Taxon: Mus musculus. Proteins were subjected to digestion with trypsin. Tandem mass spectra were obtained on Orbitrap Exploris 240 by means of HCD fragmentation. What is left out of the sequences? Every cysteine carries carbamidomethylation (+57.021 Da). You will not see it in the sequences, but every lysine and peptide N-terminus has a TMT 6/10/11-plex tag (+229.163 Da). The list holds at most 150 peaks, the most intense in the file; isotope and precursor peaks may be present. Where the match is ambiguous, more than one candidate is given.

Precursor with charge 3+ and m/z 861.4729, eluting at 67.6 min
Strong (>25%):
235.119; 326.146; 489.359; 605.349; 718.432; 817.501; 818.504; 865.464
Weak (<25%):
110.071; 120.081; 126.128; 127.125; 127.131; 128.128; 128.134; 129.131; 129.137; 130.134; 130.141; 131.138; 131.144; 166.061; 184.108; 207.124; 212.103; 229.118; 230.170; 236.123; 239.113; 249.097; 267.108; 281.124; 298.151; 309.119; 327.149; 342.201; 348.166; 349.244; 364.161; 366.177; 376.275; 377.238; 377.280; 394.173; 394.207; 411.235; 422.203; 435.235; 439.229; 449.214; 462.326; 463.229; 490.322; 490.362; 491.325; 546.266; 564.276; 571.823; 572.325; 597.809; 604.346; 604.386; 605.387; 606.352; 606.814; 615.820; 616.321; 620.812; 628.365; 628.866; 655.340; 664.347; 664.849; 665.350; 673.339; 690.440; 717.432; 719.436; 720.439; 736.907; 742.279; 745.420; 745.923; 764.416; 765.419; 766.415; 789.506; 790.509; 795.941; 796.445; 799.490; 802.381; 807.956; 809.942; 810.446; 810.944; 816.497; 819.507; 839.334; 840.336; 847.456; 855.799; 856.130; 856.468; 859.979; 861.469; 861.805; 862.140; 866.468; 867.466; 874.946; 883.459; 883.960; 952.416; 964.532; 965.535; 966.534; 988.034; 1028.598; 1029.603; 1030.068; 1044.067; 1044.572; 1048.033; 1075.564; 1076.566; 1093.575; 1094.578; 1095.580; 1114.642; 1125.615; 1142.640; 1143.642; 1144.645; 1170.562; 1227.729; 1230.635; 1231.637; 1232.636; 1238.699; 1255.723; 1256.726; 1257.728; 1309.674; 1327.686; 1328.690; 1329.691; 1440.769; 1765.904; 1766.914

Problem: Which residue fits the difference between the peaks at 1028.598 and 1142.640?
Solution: Peak-to-peak difference 114.042; matches asparagine (N), residue mass 114.043.

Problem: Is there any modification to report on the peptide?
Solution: Negative.

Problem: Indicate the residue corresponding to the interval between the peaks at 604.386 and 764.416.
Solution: The gap amounts to 160.030; the matching residue is cysteine (C) with carbamidomethylation at residue mass 160.031.

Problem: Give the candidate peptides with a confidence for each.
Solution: FIDLVPNNLPHEVTCDIK
Confidence: 99%

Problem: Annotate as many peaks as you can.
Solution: [(376.275, "y(1)"), (489.359, "y(2)"), (604.386, "y(3)"), (764.416, "y(4)"), (865.464, "y(5)"), (964.532, "y(6)"), (1093.575, "y(7)"), (1230.635, "y(8)"), (615.820, "y(8)^2"), (1327.686, "y(9)"), (664.347, "y(9)^2"), (1440.769, "y(10)"), (1765.904, "y(13)"), (883.459, "y(13)^2"), (377.238, "b(1)"), (490.322, "b(2)"), (605.349, "b(3)"), (718.432, "b(4)"), (817.501, "b(5)"), (1028.598, "b(7)"), (1142.640, "b(8)"), (1255.723, "b(9)"), (745.420, "b(11)^2"), (809.942, "b(12)^2"), (847.456, "y(5)-18"), (1075.564, "y(7)-18"), (606.814, "y(8)-18^2"), (1309.674, "y(9)-18"), (655.340, "y(9)-18^2"), (874.946, "y(13)-17^2"), (799.490, "b(5)-18"), (1125.615, "b(8)-17"), (1238.699, "b(9)-17"), (736.907, "b(11)-17^2"), (349.244, "a(1)"), (462.326, "a(2)"), (690.440, "a(4)"), (789.506, "a(5)"), (1114.642, "a(8)"), (1227.729, "a(9)"), (855.799, "precursor-17^3"), (861.469, "precursor^3"), (184.108, "internal PN-28"), (207.124, "internal PH-28"), (212.103, "internal PN"), (229.118, "internal ID"), (235.119, "internal PH"), (239.113, "internal HE-28"), (249.097, "internal HE-18"), (267.108, "internal HE"), (326.146, "internal PNN"), (342.201, "internal IDL"), (348.166, "internal HEV-18"), (364.161, "internal PHE"), (366.177, "internal HEV"), (439.229, "internal PNNL"), (463.229, "internal PHEV"), (564.276, "internal PHEVT"), (673.339, "internal PNNLPH"), (110.071, "imm. H"), (120.081, "imm. F"), (230.170, "cleaved tag"), (126.128, "reporter"), (127.125, "reporter"), (127.131, "reporter"), (128.128, "reporter"), (128.134, "reporter"), (129.131, "reporter"), (129.137, "reporter"), (130.134, "reporter"), (130.141, "reporter"), (131.138, "reporter"), (131.144, "reporter"), (236.123, "internal PH M+1"), (327.149, "internal PNN M+1"), (377.280, "y(1) M+1"), (490.362, "y(2) M+1"), (491.325, "b(2) M+1"), (605.387, "y(3) M+1"), (606.352, "b(3) M+1"), (616.321, "y(8)^2 M+1"), (664.849, "y(9)^2 M+1"), (665.350, "y(9)^2 M+2"), (719.436, "b(4) M+1"), (720.439, "b(4) M+2"), (745.923, "b(11)^2 M+1"), (765.419, "y(4) M+1"), (766.415, "y(4) M+2"), (790.509, "a(5) M+1"), (810.446, "b(12)^2 M+1"), (810.944, "b(12)^2 M+2"), (818.504, "b(5) M+1"), (819.507, "b(5) M+2"), (856.130, "precursor-17^3 M+1"), (856.468, "precursor-17^3 M+2"), (861.805, "precursor^3 M+1"), (862.140, "precursor^3 M+2"), (866.468, "y(5) M+1"), (867.466, "y(5) M+2"), (883.960, "y(13)^2 M+1"), (965.535, "y(6) M+1"), (966.534, "y(6) M+2"), (1029.603, "b(7) M+1"), (1076.566, "y(7)-18 M+1"), (1094.578, "y(7) M+1"), (1095.580, "y(7) M+2"), (1143.642, "b(8) M+1"), (1144.645, "b(8) M+2"), (1231.637, "y(8) M+1"), (1232.636, "y(8) M+2"), (1256.726, "b(9) M+1"), (1257.728, "b(9) M+2"), (1328.690, "y(9) M+1"), (1329.691, "y(9) M+2"), (1766.914, "y(13) M+1")]

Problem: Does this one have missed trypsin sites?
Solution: No missed cleavages.